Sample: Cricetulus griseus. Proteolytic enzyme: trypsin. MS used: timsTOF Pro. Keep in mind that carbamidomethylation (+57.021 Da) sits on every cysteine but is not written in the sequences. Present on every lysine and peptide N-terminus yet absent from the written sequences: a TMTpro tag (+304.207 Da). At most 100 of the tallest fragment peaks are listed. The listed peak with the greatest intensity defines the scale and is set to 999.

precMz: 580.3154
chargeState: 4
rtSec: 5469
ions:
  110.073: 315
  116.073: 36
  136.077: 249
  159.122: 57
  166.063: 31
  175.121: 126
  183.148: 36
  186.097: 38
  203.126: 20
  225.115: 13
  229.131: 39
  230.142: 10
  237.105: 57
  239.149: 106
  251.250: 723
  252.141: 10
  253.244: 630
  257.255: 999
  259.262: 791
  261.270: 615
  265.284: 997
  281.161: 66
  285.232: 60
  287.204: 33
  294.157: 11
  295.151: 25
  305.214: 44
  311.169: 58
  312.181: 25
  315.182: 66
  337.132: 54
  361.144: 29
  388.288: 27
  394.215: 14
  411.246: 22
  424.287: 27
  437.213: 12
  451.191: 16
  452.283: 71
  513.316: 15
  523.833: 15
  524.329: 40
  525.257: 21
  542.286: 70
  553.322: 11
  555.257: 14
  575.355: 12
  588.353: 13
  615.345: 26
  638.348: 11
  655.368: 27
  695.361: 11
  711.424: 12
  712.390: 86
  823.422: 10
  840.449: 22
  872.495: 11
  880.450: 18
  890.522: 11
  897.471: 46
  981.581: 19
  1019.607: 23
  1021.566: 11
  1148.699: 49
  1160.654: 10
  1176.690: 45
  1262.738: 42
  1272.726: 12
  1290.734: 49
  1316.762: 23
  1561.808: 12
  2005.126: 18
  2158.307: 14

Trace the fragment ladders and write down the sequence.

Precursor neutral mass is 2317.232 Da (m/z 580.3154, charge state 4+).

From a start of water plus a proton (19.018), the y ions read from the C-terminal end:
y1 175.121: +156.103 = R
y2 312.181: +137.060 = H
y3 411.246: +99.065 = V
y4 542.286: +131.040 = M
y5 655.368: +113.082 = L/I
y6 712.390: +57.022 = G
y7 840.449: +128.059 = Q
y8 897.471: +57.022 = G
MH+ exceeds the last y ion by 1420.77, corresponding to an unassigned stretch

Here is the b series, read from the N-terminus and starting from a proton (1.007):
b1 452.283: +451.276 = F with the terminal +304.21
b2 615.345: +163.062 = Y
b4 1176.690: +561.345 = perhaps E + K(+304.21) (order unknown)
b5 1290.734: +114.044 = N

Joining the ladders at b 1290.734 and y 897.471: 131.04 = M

What the steps support is FY<561.345>NMGQGLMVHR; they leave the rest open. Read L as L or I.

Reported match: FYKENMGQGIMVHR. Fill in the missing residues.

- K(tmtpro)E: calculated 561.345, observed 561.345
Total: 2317.232 Da calculated, 2317.232 Da from the precursor.

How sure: 99%
Annotated peaks: y1 (175.121), y2 (312.181), y3 (411.246), y4 (542.286), y5 (655.368), y6 (712.390), y7 (840.449), y8 (897.471), b1 (452.283), b2 (615.345), b3(2+) (524.329), b4 (1176.690), b5 (1290.734), y2-NH3 (295.151), y3-NH3 (394.215), y4-NH3 (525.257), y5-NH3 (638.348), y6-NH3 (695.361), y7-NH3 (823.422), y8-NH3 (880.450), b5-H2O (1272.726), a1 (424.287), a4 (1148.699), a5 (1262.738), immonium H (110.073), immonium Y (136.077), intact tag (305.214)